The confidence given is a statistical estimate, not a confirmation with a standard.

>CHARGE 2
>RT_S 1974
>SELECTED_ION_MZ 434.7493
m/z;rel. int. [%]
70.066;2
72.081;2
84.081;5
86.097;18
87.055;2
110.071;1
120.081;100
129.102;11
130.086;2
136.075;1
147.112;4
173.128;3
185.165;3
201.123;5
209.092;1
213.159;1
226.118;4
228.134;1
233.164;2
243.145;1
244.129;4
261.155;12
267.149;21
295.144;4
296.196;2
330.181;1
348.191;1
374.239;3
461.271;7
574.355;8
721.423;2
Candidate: FFLSLNK
Certainty: near certain
Elemental formula: C43H65N9O10 | Error: -1.6 ppm | Explained intensity: 91% | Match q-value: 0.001 | Protein's organism: Plasmodium falciparum | Observed mass: 867.484 Da | Residues the ladder does not order: none
Assignments: immonium F = 120.081; a(2)+ = 267.149; immonium L/I = 86.097; y(2)+ = 261.155; y(1)-H2O+ = 129.102; y(5)+ = 574.355; y(4)+ = 461.271; immonium K-NH3 = 84.081; LS internal = 201.123; y(2)-NH3+ = 244.129; y(1)+ = 147.112; b(2)+ = 295.144; y(3)+ = 374.239; LS-CO internal = 173.128; y(6)+ = 721.423; immonium N = 87.055; y(1)-NH3+ = 130.086; y(2)-H2O+ = 243.145; FLS internal = 348.191; FLS-H2O internal = 330.181; LN internal = 228.134

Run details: Derived from Plasmodium falciparum 3D7. The sample: strain: 3D7; genotype: PfMed31 HA-tagged; treatment: bait: PfMed31-HA. The digest was prepared with trypsin. Source instrument: Q Exactive.